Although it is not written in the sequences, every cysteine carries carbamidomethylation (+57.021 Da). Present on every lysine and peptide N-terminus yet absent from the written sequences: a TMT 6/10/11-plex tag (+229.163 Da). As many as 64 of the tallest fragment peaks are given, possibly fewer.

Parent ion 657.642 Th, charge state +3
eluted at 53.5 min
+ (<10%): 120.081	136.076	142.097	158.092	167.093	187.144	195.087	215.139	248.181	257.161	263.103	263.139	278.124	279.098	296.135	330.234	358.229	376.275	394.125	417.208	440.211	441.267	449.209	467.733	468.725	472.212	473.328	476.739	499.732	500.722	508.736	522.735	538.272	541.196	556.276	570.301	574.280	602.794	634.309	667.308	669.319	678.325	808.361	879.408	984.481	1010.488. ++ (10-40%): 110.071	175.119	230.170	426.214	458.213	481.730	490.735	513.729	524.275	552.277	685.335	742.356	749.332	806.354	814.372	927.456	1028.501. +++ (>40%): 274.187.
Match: QM(ox)EDGHTLFDYDVR - 99%
Monoisotopic mass: 1969.9043 Da | Intensity explained: 71% | Backbone bonds with an ion: 11 of 13 | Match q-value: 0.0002 | Organism: Mus musculus | Precursor neutral mass: 1969.904 Da | Residues the ladder does not order: M2-E3, Y11-D12
Ions assigned: imm(H) (110.07), imm(F) (120.08), imm(Y) (136.08), y1-NH3 (158.09), int. GH-CO (167.09), y1 (175.12), int. TL-CO (187.14), int. GH (195.09), int. TL (215.14), cleaved tag (230.17), y2-NH3 (257.16), int. FD (263.10), y2 (274.19), int. GHT-H2O (278.12), int. DY (279.10), int. GHT (296.14), a1 (330.23), b1 (358.23), int. DYD (394.13), b2-CH4SO (441.27), b6^2 (472.21), b7-H2O^2 (513.73), b7^2 (522.74), int. FDYD (541.20), y4 (552.28), y9-H2O^2 (574.28), y10-H2O^2 (602.79), b3 (634.31), y5 (667.31), b4-CH4SO (685.34), b5-CH4SO (742.36), b4 (749.33), b5 (806.35), y6 (814.37), y7 (927.46), y8-H2O (1010.49), y8 (1028.50)

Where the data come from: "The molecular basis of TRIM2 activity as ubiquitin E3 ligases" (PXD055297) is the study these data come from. The study covers Homo sapiens and Mus musculus. Experimental condition: method: TMT isobaric labelling, high pH reversed-phase fractionation, nanoLC-MS/MS DDA; fraction: fraction 7. Cleaved with trypsin. Tandem mass spectra were obtained by HCD.